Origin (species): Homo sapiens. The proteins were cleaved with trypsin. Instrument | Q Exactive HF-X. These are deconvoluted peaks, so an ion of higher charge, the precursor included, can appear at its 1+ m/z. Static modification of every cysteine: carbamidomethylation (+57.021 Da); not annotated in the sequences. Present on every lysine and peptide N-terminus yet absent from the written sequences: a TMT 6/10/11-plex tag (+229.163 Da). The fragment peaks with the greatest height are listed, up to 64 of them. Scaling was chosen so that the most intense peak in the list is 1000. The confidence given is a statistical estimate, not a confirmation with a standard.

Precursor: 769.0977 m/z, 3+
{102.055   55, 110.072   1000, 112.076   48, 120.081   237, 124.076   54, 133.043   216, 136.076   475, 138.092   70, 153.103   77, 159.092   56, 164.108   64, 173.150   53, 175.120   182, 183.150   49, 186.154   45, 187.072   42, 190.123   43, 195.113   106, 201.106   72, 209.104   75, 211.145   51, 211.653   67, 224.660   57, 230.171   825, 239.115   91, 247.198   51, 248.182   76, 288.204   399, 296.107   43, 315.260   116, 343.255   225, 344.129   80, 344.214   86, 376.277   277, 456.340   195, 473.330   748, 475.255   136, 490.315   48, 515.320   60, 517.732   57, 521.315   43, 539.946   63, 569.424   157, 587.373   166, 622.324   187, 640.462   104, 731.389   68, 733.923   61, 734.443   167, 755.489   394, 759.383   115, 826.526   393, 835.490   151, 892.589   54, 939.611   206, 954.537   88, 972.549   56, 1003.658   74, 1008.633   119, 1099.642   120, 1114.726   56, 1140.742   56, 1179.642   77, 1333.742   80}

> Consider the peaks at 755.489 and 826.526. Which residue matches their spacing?
Observed 71.037, residue mass 71.037, matched to alanine (A).

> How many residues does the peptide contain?
The peptide has 16 residues.

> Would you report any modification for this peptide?
No, none.

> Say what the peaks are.
376.28: y1 +K | 473.33: y2 +P | 587.37: y3 +N | 734.44: y4 +F | 835.49: y5 +T | 972.55: y6 +H | 343.26: b1 +L | 456.34: b2 +I | 569.42: b3 +L | 640.46: b4 +A | 755.49: b5 +D | 826.53: b6 +A | 939.61: b7 +L | 1099.64: b8 +C | 1333.74: b10 +YA | 954.54: y6-H2O | 731.39: y10-H2O^2+ | 315.26: a1 | 187.07: int. AD | 209.10: int. AH | 239.12: int. HT | 110.07: imm H | 120.08: imm F | 133.04: imm C(cam) | 136.08: imm Y | 230.17: tag ion

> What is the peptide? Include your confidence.
LILADALCYAHTFNPK
Match confidence: very high, 99%

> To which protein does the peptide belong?
Cytosol aminopeptidase (LAP3, P28838), residues 369 to 384.

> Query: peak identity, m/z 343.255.
m/z 343.255 corresponds to b1, i.e. the first residue (L), charge 1+.

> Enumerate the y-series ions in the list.
y1, y2, y3, y4, y5 and y6.